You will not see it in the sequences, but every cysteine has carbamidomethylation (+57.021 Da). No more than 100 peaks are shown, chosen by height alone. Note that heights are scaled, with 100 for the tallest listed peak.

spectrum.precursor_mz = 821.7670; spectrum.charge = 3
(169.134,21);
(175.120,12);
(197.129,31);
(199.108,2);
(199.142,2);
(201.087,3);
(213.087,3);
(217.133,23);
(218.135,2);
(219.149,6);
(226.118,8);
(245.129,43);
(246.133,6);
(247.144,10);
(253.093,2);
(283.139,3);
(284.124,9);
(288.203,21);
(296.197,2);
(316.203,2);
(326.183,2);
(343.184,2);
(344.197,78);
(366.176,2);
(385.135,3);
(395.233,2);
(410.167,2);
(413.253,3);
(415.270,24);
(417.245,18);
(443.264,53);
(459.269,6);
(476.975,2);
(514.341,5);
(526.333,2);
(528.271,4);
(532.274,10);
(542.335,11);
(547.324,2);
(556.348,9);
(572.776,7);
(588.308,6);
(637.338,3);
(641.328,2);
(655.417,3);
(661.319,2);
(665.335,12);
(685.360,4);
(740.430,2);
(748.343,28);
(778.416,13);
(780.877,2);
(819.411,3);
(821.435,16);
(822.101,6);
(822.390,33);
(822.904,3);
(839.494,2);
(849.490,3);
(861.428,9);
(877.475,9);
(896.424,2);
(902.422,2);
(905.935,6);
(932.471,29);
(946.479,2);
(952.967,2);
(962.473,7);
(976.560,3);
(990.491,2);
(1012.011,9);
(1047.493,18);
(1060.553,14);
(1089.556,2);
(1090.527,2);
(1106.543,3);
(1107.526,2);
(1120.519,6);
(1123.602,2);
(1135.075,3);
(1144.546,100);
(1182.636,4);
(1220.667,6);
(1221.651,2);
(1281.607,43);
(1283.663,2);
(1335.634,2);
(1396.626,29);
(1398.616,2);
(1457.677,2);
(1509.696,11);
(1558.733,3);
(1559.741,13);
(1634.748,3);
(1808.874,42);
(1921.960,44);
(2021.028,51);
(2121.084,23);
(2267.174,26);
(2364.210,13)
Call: VPFVVLGNKIDHPDAISEDELR
Reliability: secure
Mods: none; Molecular formula: C110H175N29O35; Theoretical neutral mass: 2462.2805 Da; Bond coverage: 19 of 21; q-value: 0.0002; From protein: Small COPII coat GTPase SAR1 (BJF96_g3342, A0A2J8C9B0); Residues: 122-143; Organism: Verticillium dahliae; Measured neutral mass: 2462.279 Da
Ion assignments:
* 169.134 = a2
* 175.120 = y1
* 197.129 = b2
* 199.142 = internal-VV
* 213.087 = internal-PD
* 217.133 = internal-PF-CO
* 218.135 = internal-PF-CO isotope
* 219.149 = internal-FV-CO
* 245.129 = internal-PF
* 246.133 = internal-PF isotope
* 247.144 = internal-FV
* 253.093 = internal-DH
* 284.124 = internal-PDA
* 288.203 = y2
* 316.203 = a3
* 326.183 = b3-H2O
* 344.197 = b3
* 366.176 = internal-IDH
* 413.253 = internal-LGNK
* 415.270 = a4
* 417.245 = y3
* 443.264 = b4
* 514.341 = a5
* 532.274 = y4
* 542.335 = b5
* 556.348 = internal-PFVVL
* 572.776 = y10²⁺
* 655.417 = b6
* 661.319 = y5
* 748.343 = y6
* 819.411 = y14²⁺
* 861.428 = y7
* 896.424 = y16-NH3²⁺
* 932.471 = y8
* 952.967 = y17-NH3²⁺
* 1047.493 = y9
* 1060.553 = y19²⁺
* 1144.546 = y10
* 1281.607 = y11
* 1396.626 = y12
* 1808.874 = y16
* 1921.960 = y17
* 2021.028 = y18
* 2267.174 = y20
* 2364.210 = y21

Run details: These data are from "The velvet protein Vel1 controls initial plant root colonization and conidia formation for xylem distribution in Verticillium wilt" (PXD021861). The origin of the sample is Verticillium dahliae JR2. Experimental condition: strain: JR2; material: mycelium; medium: potato dextrose medium; time: 72 h growth; extract: GFP-Trap affinity pull-down. The digest was prepared with trypsin. The spectra were recorded on Q Exactive HF. The peak lists were processed by MaxQuant, which moves fragments of known charge to their 1+ m/z.